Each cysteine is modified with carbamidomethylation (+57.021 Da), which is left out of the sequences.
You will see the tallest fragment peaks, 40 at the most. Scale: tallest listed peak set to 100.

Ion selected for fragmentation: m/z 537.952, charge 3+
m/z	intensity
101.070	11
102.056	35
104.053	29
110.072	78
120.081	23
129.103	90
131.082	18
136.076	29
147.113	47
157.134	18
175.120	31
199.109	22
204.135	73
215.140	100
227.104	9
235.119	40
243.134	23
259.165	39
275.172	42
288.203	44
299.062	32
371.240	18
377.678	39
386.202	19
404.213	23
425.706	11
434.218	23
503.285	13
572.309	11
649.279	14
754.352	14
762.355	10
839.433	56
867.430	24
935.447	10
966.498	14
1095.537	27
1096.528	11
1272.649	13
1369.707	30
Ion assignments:
- y1, 147.11
- y2, 204.14
- y3, 275.17
- y4, 404.21
- y5, 503.29
- y10 2+, 572.31
- y11, 1272.65
- y12, 1369.71
- b2, 243.13
- y1-H2O, 129.10
- y4-H2O, 386.20
- b7-H2O 2+, 425.71
- a2, 215.14
- PEERNQ internal, 754.35
- imm Q, 101.07
- imm E, 102.06
Ranking:
1. LEPEERNQLVEAGK: 99%
Chemical formula: C68H114N20O25; Theoretical neutral mass: 1610.8264 Da; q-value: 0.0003; Neutral mass: 1610.834 Da

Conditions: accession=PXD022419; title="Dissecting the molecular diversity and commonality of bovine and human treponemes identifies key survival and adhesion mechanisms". The digesting enzyme was trypsin. The instrument used was Q Exactive.